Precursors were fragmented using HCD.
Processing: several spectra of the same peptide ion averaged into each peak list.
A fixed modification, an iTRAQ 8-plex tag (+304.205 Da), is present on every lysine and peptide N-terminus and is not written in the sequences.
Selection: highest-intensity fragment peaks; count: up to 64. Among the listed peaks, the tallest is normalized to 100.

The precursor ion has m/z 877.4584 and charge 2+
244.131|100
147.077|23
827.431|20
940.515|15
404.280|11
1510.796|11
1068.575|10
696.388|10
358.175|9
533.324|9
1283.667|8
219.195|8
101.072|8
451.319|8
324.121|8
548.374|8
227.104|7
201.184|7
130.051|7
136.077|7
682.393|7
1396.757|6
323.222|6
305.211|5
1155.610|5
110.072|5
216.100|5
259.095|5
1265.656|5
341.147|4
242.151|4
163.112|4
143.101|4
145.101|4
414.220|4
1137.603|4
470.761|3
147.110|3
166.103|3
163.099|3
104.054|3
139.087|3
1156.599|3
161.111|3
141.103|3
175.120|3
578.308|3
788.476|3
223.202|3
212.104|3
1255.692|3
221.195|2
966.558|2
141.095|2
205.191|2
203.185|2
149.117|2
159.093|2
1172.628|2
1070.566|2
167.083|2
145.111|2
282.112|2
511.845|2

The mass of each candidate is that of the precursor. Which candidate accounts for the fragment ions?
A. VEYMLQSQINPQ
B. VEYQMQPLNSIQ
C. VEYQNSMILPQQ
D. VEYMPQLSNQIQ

Answer: A (VEYMLQSQINPQ).

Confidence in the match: 99%
Assigned peaks: 101.072 is immonium Q | 104.054 is immonium M | 130.051 is y1-17 | 136.077 is immonium Y | 147.077 is y1 | 212.104 is NP internal | 216.100 is QS internal | 227.104 is y2-17 | 242.151 is LQ internal | 244.131 is y2 | 305.211 is whole tag | 341.147 is y3-17 | 358.175 is y3 | 404.280 is b1 | 533.324 is b2 | 696.388 is b3 | 827.431 is b4 | 940.515 is b5 | 1068.575 is b6 | 1137.603 is b7-18 | 1155.610 is b7 | 1156.599 is b7 iso1 | 1265.656 is b8-18 | 1283.667 is b8 | 1396.757 is b9 | 1510.796 is b10